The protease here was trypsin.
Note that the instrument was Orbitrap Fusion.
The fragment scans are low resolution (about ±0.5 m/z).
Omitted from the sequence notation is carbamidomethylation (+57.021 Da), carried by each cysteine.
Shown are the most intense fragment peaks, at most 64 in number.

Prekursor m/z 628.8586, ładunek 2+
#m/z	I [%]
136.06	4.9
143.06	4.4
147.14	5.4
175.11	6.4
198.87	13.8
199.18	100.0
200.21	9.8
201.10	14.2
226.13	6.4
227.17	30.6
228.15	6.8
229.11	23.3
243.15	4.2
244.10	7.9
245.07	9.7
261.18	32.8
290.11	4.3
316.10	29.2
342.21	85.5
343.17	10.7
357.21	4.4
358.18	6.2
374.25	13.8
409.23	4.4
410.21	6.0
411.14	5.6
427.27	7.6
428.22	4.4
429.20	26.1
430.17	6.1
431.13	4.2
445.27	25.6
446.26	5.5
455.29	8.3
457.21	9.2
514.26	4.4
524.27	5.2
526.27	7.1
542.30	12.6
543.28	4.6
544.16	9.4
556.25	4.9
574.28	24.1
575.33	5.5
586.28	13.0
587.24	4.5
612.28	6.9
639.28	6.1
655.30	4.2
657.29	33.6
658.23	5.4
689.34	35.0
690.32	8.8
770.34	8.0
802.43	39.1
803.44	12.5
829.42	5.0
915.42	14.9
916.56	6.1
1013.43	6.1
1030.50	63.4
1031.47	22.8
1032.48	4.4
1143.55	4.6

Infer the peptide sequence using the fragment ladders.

Precursor m/z 628.8586 at 2+ works out to 1255.703 Da neutral mass.

The y series goes from the C-terminus, and its starting value is water plus a proton (19.018):
y1 147.14: +128.12 = K/Q
y2 261.18: +114.04 = N
y3 374.25: +113.07 = L/I
y4 445.27: +71.02 = A
y5 574.28: +129.01 = E
y6 689.34: +115.06 = D
y7 802.43: +113.09 = L/I
y8 915.42: +112.99 = L/I
y9 1030.50: +115.08 = D
y10 1143.55: +113.05 = L/I
End of the y ladder to MH+: 113.16 = L/I

b-ion series, N-terminus onward, starting at 1.007 (a proton):
b2 227.17: +226.16 = a gap (could be E + P, or L/I + L/I, in either order)
b3 342.21: +115.04 = D
b4 455.29: +113.08 = L/I

Match = LIDLLDEAINK, mass (calc.) = 1255.702 Da. The mass differences alone cannot distinguish L from I or K from Q.

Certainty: 99%
Explained peaks:
147.14  y1
199.18  a2
227.17  b2
243.15  y2-H2O
244.10  y2-NH3
261.18  y2
342.21  b3
357.21  y3-NH3
374.25  y3
445.27  y4
446.26  y4 13C
455.29  b4
556.25  y5-H2O
574.28  y5
575.33  y5 13C
689.34  y6
690.32  y6 13C
802.43  y7
803.44  y7 13C
915.42  y8
916.56  y8 13C
1013.43  y9-NH3
1030.50  y9
1031.47  y9 13C
1143.55  y10